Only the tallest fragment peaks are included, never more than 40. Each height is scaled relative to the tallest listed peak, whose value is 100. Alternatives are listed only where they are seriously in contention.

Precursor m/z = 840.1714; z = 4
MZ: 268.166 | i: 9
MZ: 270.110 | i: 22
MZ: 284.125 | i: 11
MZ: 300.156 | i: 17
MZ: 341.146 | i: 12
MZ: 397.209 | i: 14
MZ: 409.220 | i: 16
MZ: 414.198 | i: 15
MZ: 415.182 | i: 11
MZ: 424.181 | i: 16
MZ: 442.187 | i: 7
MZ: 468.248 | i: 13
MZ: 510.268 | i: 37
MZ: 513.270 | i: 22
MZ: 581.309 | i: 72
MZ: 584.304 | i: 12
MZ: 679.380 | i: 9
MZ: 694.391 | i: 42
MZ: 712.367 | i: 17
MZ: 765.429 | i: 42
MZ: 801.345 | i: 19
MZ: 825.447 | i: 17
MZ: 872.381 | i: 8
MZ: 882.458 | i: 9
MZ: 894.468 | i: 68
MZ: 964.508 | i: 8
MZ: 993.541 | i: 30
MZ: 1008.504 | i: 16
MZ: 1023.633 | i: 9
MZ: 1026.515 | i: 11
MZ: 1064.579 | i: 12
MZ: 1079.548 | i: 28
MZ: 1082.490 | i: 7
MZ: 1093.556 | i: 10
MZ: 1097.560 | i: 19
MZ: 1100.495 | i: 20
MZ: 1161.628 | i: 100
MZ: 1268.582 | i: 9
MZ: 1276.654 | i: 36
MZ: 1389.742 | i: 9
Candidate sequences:
* AGVDAVAQLGGSAPGDATMLDALDPAVEALATSFR, probability 99%
Chemical formula: C144H233N39O51S
Explained intensity: 86%
Backbone bonds with an ion: 19 of 34
Source protein: PTS-dependent dihydroxyacetone kinase, ADP-binding subunit DhaL (dhaL, A0ABY3ZG24)
Residues: 115-149
Observed mass: 3356.656 Da
Order not shown by the fragments: A1-A5, G11-S12, P14-A22, S33-R35
Assignments:
MZ: 268.166 | i: 9 | label: internal-PAV
MZ: 270.110 | i: 22 | label: internal-PGD
MZ: 284.125 | i: 11 | label: internal-DPA
MZ: 300.156 | i: 17 | label: internal-LDA
MZ: 341.146 | i: 12 | label: internal-APGD
MZ: 397.209 | i: 14 | label: internal-ALDP
MZ: 409.220 | i: 16 | label: y3
MZ: 414.198 | i: 15 | label: b5
MZ: 415.182 | i: 11 | label: internal-DALD
MZ: 424.181 | i: 16 | label: ?
MZ: 442.187 | i: 7 | label: ?
MZ: 468.248 | i: 13 | label: internal-PAVEA
MZ: 510.268 | i: 37 | label: y4
MZ: 513.270 | i: 22 | label: b6
MZ: 581.309 | i: 72 | label: y5
MZ: 584.304 | i: 12 | label: b7
MZ: 679.380 | i: 9 | label: ?
MZ: 694.391 | i: 42 | label: y6
MZ: 712.367 | i: 17 | label: b8
MZ: 765.429 | i: 42 | label: y7
MZ: 801.345 | i: 19 | label: ?
MZ: 825.447 | i: 17 | label: b9
MZ: 872.381 | i: 8 | label: ?
MZ: 882.458 | i: 9 | label: b10
MZ: 894.468 | i: 68 | label: y8
MZ: 964.508 | i: 8 | label: ?
MZ: 993.541 | i: 30 | label: y9
MZ: 1008.504 | i: 16 | label: b12-18
MZ: 1023.633 | i: 9 | label: ?
MZ: 1026.515 | i: 11 | label: b12
MZ: 1064.579 | i: 12 | label: y10
MZ: 1079.548 | i: 28 | label: b13-18
MZ: 1082.490 | i: 7 | label: ?
MZ: 1093.556 | i: 10 | label: ?
MZ: 1097.560 | i: 19 | label: b13
MZ: 1100.495 | i: 20 | label: ?
MZ: 1161.628 | i: 100 | label: y11
MZ: 1268.582 | i: 9 | label: ?
MZ: 1276.654 | i: 36 | label: y12
MZ: 1389.742 | i: 9 | label: y13

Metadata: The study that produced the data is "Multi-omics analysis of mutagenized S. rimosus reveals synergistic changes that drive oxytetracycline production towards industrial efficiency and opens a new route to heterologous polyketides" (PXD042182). Organism(s): Streptomyces rimosus subsp. rimosus. Multi-omics comparison of wild-type Streptomyces rimosus with a classical-mutagenesis oxytetracycline hyperproducer, and a derivative in which the oxytetracycline cluster was deleted, grown in mannitol minimal medium. Label-free proteomes were taken during the oxytetracycline production phase (24 h) in biological triplicates. The runs here are MaxQuant peak-list partitions that each contain spectra from all samples. Sample details: material: cells. Proteolysis was carried out with trypsin. The peptides were measured on Q Exactive HF. Where isotope peaks gave a fragment's charge, it was converted to its singly charged m/z.